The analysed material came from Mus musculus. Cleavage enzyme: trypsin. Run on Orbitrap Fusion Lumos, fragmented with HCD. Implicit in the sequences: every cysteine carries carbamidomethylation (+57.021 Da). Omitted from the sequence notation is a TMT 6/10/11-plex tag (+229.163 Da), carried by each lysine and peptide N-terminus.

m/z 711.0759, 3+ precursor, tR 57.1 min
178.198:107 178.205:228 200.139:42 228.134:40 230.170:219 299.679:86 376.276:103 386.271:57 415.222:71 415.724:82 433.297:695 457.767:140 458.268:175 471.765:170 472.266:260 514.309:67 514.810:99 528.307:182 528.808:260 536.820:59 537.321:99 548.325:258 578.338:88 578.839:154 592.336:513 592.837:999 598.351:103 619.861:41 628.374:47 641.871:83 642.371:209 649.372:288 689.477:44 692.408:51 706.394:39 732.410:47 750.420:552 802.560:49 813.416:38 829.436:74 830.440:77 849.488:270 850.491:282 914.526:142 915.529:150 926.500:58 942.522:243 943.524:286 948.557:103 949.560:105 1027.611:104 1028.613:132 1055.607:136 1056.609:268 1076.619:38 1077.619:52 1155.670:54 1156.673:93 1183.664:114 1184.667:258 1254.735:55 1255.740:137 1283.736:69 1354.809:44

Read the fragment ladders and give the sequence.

With m/z 711.0759 and charge 3+, the precursor has a neutral mass of 2130.206 Da.

Here is the y series, read from the C-terminus and starting from water plus a proton (19.018):
y1 376.276: +357.258 = K(+229.16)
y2 433.297: +57.021 = G
y3 548.325: +115.028 = D
y4 649.372: +101.047 = T
y5 750.420: +101.048 = T
y6 849.488: +99.068 = V
y7 948.557: +99.069 = V
y8 1076.619: +128.062 = Q
Last y -> MH+ (whole peptide): 1054.59 = a stretch of undetermined residues

From the N-terminus, the b series, with one proton (1.007) as its origin:
b1 386.271: +385.264 = R with the terminal +229.16
b3 598.351: +212.080 = possibly D + P
b ion 829.436: +231.085 = possibly A + C(+57.02)
b ion 942.522: +113.086 = L/I
b ion 1055.607: +113.085 = L/I
b ion 1183.664: +128.057 = Q

What the steps support is R[212.080 Da][231.085 Da]LLQVVTTDGK; they leave the rest open. Leu and Ile weigh the same, so both are written L.

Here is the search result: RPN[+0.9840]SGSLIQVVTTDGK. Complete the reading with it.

Gap 212.080 -> PN[+0.9840] (212.080)
Gap 231.085 -> SGS (231.086)
Calculated mass 2130.205 Da; observed 2130.206 Da.

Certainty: very strong, 98%
Fragment matches:
376.276 → y1
433.297 → y2
548.325 → y3
649.372 → y4
750.420 → y5
849.488 → y6
948.557 → y7
1076.619 → y8
386.271 → b1
598.351 → b3
299.679 → b3++
829.436 → b6
415.222 → b6++
942.522 → b7
471.765 → b7++
1055.607 → b8
528.307 → b8++
1183.664 → b9
592.336 → b9++
641.871 → b10++
732.410 → y5-H2O
914.526 → a7
1027.611 → a8
1155.670 → a9
200.139 → internal QV-CO
228.134 → internal QV
230.170 → intact tag
830.440 → b6 isotope
850.491 → y6 isotope
915.529 → a7 isotope
943.524 → b7 isotope
949.560 → y7 isotope
1028.613 → a8 isotope